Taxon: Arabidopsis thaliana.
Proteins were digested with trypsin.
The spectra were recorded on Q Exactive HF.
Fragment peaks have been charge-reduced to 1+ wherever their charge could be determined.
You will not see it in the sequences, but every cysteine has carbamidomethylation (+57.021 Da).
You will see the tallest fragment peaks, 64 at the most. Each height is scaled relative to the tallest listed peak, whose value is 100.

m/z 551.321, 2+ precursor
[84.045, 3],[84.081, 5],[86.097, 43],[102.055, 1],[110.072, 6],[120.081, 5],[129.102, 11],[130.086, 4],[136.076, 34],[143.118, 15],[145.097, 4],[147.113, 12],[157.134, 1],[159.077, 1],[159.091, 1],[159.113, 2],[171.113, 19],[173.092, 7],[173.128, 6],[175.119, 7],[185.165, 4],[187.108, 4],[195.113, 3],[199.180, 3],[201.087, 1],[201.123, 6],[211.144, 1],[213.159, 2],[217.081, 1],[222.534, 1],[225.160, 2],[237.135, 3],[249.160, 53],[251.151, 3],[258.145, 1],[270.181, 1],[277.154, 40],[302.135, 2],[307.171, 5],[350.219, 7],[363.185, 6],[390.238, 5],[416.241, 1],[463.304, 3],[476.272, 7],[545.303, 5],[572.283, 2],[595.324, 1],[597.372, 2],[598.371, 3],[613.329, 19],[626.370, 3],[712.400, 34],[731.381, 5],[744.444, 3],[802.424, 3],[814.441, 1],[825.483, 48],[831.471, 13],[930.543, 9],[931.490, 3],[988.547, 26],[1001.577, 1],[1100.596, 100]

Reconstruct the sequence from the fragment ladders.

From precursor m/z 551.321 and charge 2+, the neutral mass comes to 1100.627 Da.

In the y series, reading runs from the C-terminus and begins at water plus a proton (19.018):
y1 147.113: +128.095 = K
y3 363.185: +216.072 = maybe D + T, or E + S; order not shown
y4 476.272: +113.087 = L/I
y5 613.329: +137.057 = H
y6 712.400: +99.071 = V
y7 825.483: +113.083 = L/I
y8 988.547: +163.064 = Y
Step from the final y ion to the whole peptide (MH+): 113.09 = L/I

b ions in order from the N-terminus, measured from a proton (1.007):
b2 277.154: +276.147 = maybe L/I + Y; order not shown
b3 390.238: +113.084 = L/I
b5 626.370: +236.132 = maybe H + V; order not shown

The steps fix LYLVHL[216.072]K, where a mass stands for residues that they leave open. L = Leu or Ile.

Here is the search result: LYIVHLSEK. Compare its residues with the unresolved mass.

SE accounts for the 216.072 gap (calc. 216.075).
The peptide's calculated mass is 1100.623 Da.

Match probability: 99%
Ion assignments:
147.113 y1
363.185 y3
476.272 y4
613.329 y5
307.171 y5 2+
712.400 y6
825.483 y7
988.547 y8
277.154 b2
390.238 b3
626.370 b5
129.102 y1-H2O
130.086 y1-NH3
258.145 y2-H2O
595.324 y5-H2O
249.160 a2
598.371 a5
173.128 internal LS-CO
185.165 internal IV-CO
201.123 internal LS
213.159 internal IV
217.081 internal SE
237.135 internal VH
251.151 internal HL
350.219 internal IVH
463.304 internal IVHL
84.045 immonium E-H2O
84.081 immonium K-NH3
86.097 immonium L/I
102.055 immonium E
110.072 immonium H
136.076 immonium Y